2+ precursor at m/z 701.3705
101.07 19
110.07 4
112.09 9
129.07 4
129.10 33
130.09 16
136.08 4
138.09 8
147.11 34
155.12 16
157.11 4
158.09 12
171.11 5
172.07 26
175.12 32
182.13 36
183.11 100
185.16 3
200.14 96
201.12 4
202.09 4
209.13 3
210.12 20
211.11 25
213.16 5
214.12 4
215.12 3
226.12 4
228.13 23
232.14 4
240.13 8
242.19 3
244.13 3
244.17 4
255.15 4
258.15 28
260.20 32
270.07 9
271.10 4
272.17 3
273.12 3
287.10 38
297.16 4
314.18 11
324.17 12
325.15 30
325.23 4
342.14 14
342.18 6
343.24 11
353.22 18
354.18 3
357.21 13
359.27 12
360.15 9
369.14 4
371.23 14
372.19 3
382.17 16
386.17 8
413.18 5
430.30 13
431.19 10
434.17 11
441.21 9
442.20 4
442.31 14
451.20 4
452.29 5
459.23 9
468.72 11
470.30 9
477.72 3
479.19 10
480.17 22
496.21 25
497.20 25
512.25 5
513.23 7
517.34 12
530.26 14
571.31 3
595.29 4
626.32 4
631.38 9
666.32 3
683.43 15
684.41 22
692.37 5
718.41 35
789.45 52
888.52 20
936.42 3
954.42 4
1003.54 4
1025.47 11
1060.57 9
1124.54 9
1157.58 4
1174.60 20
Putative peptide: QVNGDVASNSAVIK (high)
PTMs: none; Molecular formula: C58H100N18O22; Theoretical neutral mass: 1400.7260 Da; Error: +0.3 ppm; Matched intensity: 60%; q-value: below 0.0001; Species: Neurospora crassa; Order not fixed by the main ion series: Q1-V2
Annotation:
ion	m/z
a1+	101.07
y1-H2O+	129.10
y1-NH3+	130.09
y1+	147.11
int VA	171.11
int NG	172.07
int VI-CO	185.16
a2+	200.14
int SN	202.09
b2-H2O+	210.12
b2-NH3+	211.11
int VI	213.16
int VN	214.12
b2+	228.13
int VAS-H2O	240.13
y2-H2O+	242.19
int VAS	258.15
y2+	260.20
int ASN	273.12
int NGD	287.10
a3+	314.18
b3-H2O+	324.17
b3-NH3+	325.15
b3+	342.18
y3+	359.27
int ASNS	360.15
int SAVI	371.23
b4-NH3+	382.17
int VNGD	386.17
y4+	430.30
b5-H2O+	496.21
b5-NH3+	497.20
y5+	517.34
b6-H2O+	595.29
y6+	631.38
b7-H2O+	666.32
precursor-H2O++	692.37
y7+	718.41
y8+	789.45
y9+	888.52
b10-H2O+	954.42
y10+	1003.54
b11-H2O+	1025.47
y11+	1060.57
b12-H2O+	1124.54
y12-NH3+	1157.58
y12+	1174.60

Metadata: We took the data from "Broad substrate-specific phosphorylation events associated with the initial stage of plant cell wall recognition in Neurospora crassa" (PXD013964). Source organism: Neurospora crassa. Recorded for this sample: strain: FGSC 2489; genotype: wild type; medium: Vogel's salts, pre-grown on 2% sucrose; treatment: D-xylose; dose: 2 mM; time: 2 minute. The protease here was trypsin. What were the spectra measured on? Q Exactive.